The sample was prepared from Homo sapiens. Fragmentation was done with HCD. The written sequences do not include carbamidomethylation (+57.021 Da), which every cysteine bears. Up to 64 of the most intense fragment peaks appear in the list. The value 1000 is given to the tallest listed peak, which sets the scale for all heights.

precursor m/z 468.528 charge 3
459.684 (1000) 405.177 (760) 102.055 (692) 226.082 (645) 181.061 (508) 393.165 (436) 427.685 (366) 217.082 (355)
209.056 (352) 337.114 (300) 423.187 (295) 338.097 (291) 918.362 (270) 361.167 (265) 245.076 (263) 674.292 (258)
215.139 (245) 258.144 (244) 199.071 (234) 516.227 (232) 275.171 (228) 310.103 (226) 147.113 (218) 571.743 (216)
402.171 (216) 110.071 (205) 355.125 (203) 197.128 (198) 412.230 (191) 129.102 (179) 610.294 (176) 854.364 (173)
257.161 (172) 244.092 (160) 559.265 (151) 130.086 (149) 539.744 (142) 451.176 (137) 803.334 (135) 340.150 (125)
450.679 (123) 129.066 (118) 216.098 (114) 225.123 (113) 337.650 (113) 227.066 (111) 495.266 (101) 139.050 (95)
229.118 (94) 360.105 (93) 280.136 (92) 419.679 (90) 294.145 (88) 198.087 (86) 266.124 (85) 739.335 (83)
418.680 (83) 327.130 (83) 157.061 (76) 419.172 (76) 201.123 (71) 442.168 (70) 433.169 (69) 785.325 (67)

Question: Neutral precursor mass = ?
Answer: 1402.562 Da, the result of (m/z minus 1.00728) times 3.

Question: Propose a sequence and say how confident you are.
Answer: ENELDEDM[+15.9949]HQK
Confidence: 99%
Other candidates: nothing close

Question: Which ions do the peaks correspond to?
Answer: 459.684 y7++, 102.055 a1, 226.082 b2-H2O, 393.165 y6-H2O++, 427.685 y7-CH4SO++, 217.082 internal-DE-CO, 918.362 y7, 245.076 internal-DE, 674.292 y5, 258.144 y2-NH3, 516.227 y8++, 275.171 y2, 147.113 y1, 571.743 y9-H2O++, 402.171 y6++, 110.071 imm. H, 355.125 b3-H2O, 412.230 y3, 129.102 y1-H2O, 610.294 y5-CH4SO, 854.364 y7-CH4SO, 257.161 y2-H2O, 244.092 b2, 559.265 y4, 130.086 y1-NH3, 451.176 y7-NH3++, 803.334 y6, 450.679 y7-H2O++, 216.098 a2, 337.650 y5++, 227.066 b2-NH3, 495.266 y4-CH4SO, 229.118 internal-LD, 360.105 internal-DED, 280.136 y4++, 266.124 internal-HQ, 739.335 y6-CH4SO, 201.123 internal-LD-CO, 785.325 y6-H2O

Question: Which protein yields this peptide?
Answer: Phenazine biosynthesis-like domain-containing protein (PBLD, P30039), residues 27 to 37.

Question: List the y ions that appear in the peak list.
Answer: y1, y2, y3, y4, y5, y6, y7 and y8.

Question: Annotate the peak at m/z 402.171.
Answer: It is y6++ at m/z 402.171: the last 6 residues (EDMHQK), charge 2+.

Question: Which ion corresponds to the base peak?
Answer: Ion: y7++. m/z: 459.684. Corresponds to the last 7 residues (DEDMHQK), charge 2+.